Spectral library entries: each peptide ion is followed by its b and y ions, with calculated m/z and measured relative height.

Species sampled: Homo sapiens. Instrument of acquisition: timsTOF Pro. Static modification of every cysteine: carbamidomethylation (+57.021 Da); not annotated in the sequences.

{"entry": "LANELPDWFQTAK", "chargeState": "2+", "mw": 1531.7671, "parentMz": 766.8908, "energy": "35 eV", "peakList": [[299.171, 36, "b3"], [319.198, 19, "y3"], [428.214, 100, "b4"], [447.256, 3, "y4"], [541.298, 74, "b5"], [594.325, 16, "y5"], [638.351, 19, "b6"], [780.404, 40, "y6"], [895.431, 21, "y7"], [939.457, 11, "b8"], [992.484, 41, "y8"], [1086.526, 19, "b9"], [1105.568, 17, "y9"], [1234.610, 14, "y10"], [1348.653, 7, "y11"]]}

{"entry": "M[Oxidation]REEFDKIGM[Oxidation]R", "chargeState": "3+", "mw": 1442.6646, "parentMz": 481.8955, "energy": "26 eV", "peakList": [[310.681, 100, "y5 2+"], [379.176, 72, "y3"], [476.713, 73, "b7 2+"], [492.260, 55, "y4"], [709.297, 20, "b5"], [735.382, 46, "y6"], [824.324, 94, "b6"], [952.419, 34, "b7"]]}

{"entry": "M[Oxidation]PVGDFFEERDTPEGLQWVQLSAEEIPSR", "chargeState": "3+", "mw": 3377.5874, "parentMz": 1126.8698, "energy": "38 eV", "peakList": [[344.164, 43, "b3"], [359.204, 74, "y3"], [472.288, 72, "y4"], [601.330, 32, "y5"], [707.870, 100, "y12 2+"], [730.373, 41, "y6"], [801.410, 41, "y7"], [810.349, 8, "b7"], [833.856, 72, "b14 2+"], [888.442, 7, "y8"], [982.938, 34, "b17 2+"], [1001.526, 60, "y9"], [1129.585, 60, "y10"], [1189.542, 24, "b20 2+"], [1246.084, 40, "b21 2+"]]}

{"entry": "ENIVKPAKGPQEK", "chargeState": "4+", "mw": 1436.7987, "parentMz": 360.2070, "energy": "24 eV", "peakList": [[404.214, 46, "y3"], [427.740, 80, "y8 2+"], [501.267, 82, "y4"], [541.322, 45, "y10 2+"], [558.288, 78, "y5"], [686.383, 100, "y6"], [757.420, 18, "y7"], [854.473, 95, "y8"]]}

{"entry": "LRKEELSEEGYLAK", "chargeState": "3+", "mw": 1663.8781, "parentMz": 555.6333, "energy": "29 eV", "peakList": [[270.192, 52, "b2"], [331.234, 88, "y3"], [385.232, 80, "b6 2+"], [398.287, 65, "b3"], [493.269, 100, "b8 2+"], [494.297, 44, "y4"], [527.330, 42, "b4"], [551.319, 46, "y5"], [557.791, 55, "b9 2+"], [586.301, 54, "b10 2+"], [656.373, 49, "b5"], [667.833, 45, "b11 2+"], [680.361, 51, "y6"], [724.375, 81, "b12 2+"], [769.457, 18, "b6"], [809.404, 78, "y7"], [896.436, 45, "y8"], [1009.520, 66, "y9"]]}

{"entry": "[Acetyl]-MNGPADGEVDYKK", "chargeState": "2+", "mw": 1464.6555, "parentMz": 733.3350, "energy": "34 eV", "peakList": [[275.208, 97, "y2"], [345.123, 76, "b3"], [438.271, 100, "y3"], [652.366, 66, "y5"], [838.430, 45, "y7"], [1121.547, 80, "y10"], [1319.557, 70, "b12"]]}

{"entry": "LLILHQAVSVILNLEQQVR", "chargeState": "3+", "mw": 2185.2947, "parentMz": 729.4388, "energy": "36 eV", "peakList": [[340.259, 42, "b3"], [402.246, 66, "y3"], [443.741, 58, "y7 2+"], [530.305, 57, "y4"], [537.837, 82, "b10 2+"], [590.402, 46, "b5"], [659.347, 48, "y5"], [718.461, 49, "b6"], [764.485, 32, "b14 2+"], [772.431, 100, "y6"], [789.498, 61, "b7"], [886.474, 58, "y7"], [888.567, 20, "b8"], [975.599, 37, "b9"], [999.558, 59, "y8"], [1074.667, 32, "b10"], [1112.642, 69, "y9"]]}